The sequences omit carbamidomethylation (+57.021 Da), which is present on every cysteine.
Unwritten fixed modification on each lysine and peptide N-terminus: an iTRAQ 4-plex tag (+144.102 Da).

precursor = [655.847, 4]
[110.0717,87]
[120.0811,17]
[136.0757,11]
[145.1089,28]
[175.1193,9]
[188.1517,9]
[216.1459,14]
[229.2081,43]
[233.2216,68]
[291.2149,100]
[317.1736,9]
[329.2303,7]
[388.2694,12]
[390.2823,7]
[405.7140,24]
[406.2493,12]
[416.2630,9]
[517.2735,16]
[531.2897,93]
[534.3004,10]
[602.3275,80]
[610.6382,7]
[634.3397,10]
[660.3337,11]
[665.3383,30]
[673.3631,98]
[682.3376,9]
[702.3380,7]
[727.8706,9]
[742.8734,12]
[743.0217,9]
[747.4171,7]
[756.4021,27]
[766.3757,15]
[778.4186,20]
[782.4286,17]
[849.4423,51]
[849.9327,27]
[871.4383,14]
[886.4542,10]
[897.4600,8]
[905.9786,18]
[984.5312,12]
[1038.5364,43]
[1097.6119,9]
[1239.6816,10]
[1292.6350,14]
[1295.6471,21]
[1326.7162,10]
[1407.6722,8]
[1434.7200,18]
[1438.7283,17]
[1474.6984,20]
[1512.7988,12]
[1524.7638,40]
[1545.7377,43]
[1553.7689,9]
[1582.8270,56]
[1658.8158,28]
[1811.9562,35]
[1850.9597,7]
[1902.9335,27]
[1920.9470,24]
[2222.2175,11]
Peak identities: -
Call: no reliable match
Observed mass: 2619.359 Da

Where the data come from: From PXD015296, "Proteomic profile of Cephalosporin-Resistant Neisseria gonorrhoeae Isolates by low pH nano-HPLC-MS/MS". The sample derives from Neisseria gonorrhoeae. Recorded for this sample: material: cells; medium: GC agar; time: 20 h growth; extract: whole-cell lysate, tryptic peptides; itraq channels: reference strain ATCC 49226 (114) and three cephalosporin-resistant clinical isolates (115, 116, 117). The proteins had been digested by trypsin. Instrument = Q Exactive.